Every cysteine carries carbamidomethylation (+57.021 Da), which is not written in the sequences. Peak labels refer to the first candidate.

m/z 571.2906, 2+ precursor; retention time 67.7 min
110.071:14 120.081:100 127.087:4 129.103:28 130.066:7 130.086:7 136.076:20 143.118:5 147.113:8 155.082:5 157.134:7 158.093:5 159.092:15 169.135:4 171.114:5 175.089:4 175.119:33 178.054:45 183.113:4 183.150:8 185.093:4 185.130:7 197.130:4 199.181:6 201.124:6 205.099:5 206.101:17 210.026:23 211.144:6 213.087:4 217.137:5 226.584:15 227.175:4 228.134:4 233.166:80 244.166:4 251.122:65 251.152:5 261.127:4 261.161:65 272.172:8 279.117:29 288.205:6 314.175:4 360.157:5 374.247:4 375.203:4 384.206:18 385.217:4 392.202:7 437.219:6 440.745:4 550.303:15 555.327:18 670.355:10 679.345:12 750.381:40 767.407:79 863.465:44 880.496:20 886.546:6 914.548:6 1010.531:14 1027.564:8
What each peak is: 175.119 y1 | 437.219 y3 | 550.303 y4 | 679.345 y5 | 750.381 y6 | 863.465 y7 | 1010.531 y8 | 279.117 b2 | 392.202 b3 | 158.093 y1-NH3 | 251.122 a2 | 314.175 int(LAE) | 120.081 F immonium
Top hit: MFLAEIFDR - very high
Bonds covered: 7 of 8 | Neutral mass: 1140.567 Da

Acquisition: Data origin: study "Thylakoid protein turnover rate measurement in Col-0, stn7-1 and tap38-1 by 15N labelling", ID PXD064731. Species sampled: Arabidopsis thaliana. Sample conditions: strain: Col-0; genotype: wild type; treatment: 15N metabolic labelling. The protein sample was treated with trypsin for digestion. The instrument was Orbitrap Exploris 240, and the fragmentation method was HCD.